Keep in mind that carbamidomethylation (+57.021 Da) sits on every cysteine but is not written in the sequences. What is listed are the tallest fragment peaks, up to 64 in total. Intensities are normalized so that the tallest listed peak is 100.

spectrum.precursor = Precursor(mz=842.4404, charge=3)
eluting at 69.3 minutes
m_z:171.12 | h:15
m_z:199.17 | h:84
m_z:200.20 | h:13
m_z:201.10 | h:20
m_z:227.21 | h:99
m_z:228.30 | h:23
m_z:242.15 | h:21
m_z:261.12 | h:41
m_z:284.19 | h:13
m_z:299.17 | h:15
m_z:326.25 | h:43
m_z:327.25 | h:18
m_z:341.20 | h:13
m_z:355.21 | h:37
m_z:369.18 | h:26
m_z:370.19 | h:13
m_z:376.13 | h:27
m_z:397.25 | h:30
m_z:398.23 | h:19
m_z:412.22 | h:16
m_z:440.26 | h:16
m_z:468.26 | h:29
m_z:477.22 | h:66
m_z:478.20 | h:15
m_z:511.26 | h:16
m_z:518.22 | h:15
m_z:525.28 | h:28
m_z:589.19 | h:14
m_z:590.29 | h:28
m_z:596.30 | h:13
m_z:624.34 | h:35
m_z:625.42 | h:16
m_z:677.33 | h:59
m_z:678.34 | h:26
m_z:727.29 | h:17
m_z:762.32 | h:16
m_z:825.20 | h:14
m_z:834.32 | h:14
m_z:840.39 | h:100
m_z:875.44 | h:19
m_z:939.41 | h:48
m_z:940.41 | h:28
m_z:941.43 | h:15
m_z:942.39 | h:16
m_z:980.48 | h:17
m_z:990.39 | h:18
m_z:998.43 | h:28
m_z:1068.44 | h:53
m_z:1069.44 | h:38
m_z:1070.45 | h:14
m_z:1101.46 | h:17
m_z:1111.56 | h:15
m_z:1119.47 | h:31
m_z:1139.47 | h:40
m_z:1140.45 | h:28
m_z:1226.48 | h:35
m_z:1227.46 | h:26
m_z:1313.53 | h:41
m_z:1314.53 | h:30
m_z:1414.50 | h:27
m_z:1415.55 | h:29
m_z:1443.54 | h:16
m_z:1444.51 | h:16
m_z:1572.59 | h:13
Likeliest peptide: IIVAAGVTDTGLTSSAEVYSITDNK [confident, 99%]
Formula: C109H181N27O41 | Theoretical neutral mass: 2524.2908 Da | Mass error: +3.4 ppm | Cleavages seen: 18 of 24 | Taxon: Homo sapiens | Measured neutral mass: 2524.299 Da | Order not shown by the fragments: T8-G11, V18-Y19, N24-K25
Annotation:
y_2: 261.12
y_3: 376.13
y_4: 477.22
y_5: 590.29
y_6: 677.33
y_8: 939.41
y_9: 1068.44
y_10: 1139.47
y_11: 1226.48
y_12: 1313.53
y_13: 1414.50
b_2: 227.21
b_3: 326.25
b_4: 397.25
b_5: 468.26
b_6: 525.28
b_7: 624.34
b_11: 998.43
b_12: 1111.56
y_18-18^2+: 942.39
b_11-18: 980.48
a_2: 199.17
a_4: 369.18
a_5: 440.26
y_16-18^2+ or b_18-18^2+: 834.32
y_7 or b_9: 840.39
y_4 M+1: 478.20
b_7 M+1: 625.42
y_6 M+1: 678.34
y_8 M+1: 940.41
y_9 M+1: 1069.44
y_10 M+1: 1140.45
y_11 M+1: 1227.46
y_12 M+1: 1314.53
y_13 M+1: 1415.55

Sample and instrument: Organism: Homo sapiens. Experimental condition: material: skeletal muscle biopsy; clinical group: healthy (no neuromuscular disorder); extract: whole tissue protein lysate, tryptic digest. Proteolysis: trypsin. Spectra were acquired by HCD fragmentation; the instrument was Orbitrap Fusion Lumos. Fragment masses are of low resolution, good to about 0.5 m/z.